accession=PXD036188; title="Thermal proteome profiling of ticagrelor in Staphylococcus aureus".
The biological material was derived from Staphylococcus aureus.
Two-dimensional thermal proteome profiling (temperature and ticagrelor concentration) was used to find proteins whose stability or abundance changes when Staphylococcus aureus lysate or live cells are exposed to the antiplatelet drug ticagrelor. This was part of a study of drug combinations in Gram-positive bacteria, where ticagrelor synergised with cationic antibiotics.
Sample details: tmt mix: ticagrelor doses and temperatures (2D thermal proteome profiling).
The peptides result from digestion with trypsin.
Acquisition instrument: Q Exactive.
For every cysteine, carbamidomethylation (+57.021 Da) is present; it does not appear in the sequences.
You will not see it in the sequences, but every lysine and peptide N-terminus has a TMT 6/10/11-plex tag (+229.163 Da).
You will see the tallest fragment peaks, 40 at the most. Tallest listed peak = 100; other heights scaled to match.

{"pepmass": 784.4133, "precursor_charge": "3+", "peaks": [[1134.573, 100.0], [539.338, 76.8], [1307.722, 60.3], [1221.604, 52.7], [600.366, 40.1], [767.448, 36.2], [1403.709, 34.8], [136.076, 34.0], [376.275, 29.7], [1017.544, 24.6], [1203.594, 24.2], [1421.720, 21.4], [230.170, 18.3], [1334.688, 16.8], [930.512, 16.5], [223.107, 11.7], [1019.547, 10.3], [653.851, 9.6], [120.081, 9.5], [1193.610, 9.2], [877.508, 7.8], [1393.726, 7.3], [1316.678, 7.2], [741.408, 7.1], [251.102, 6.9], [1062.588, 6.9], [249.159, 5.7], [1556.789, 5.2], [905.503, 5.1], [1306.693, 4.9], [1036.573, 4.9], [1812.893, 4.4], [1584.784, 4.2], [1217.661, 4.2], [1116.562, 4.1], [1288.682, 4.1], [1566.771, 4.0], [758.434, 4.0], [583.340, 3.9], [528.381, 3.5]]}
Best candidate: RVDGTFNDSLSYLDYK - near certain, 99%
Formula: C100[13C]8H165N23[15N]2O33
Theoretical neutral mass: 2350.2211 Da
Mass error: -1.3 ppm
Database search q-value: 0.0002
Annotated peaks:
376.275,y1
539.338,y2
767.448,y4
930.512,y5
1017.544,y6
1217.661,y8
600.366,b3
758.434,b5
905.503,b6
1019.547,b7
1134.573,b8
1221.604,b9
1334.688,b10
1421.720,b11
1584.784,b12
1812.893,b14
583.340,b3-NH3
741.408,b5-NH3
1116.562,b8-H2O
1203.594,b9-H2O
1316.678,b10-H2O
1403.709,b11-H2O
1566.771,b12-H2O
877.508,a6
1193.610,a9
1306.693,a10
1393.726,a11
1556.789,a12
223.107,int(SY-CO)
251.102,int(SY)
120.081,Imm-F
136.076,Imm-Y
230.170,cleaved tag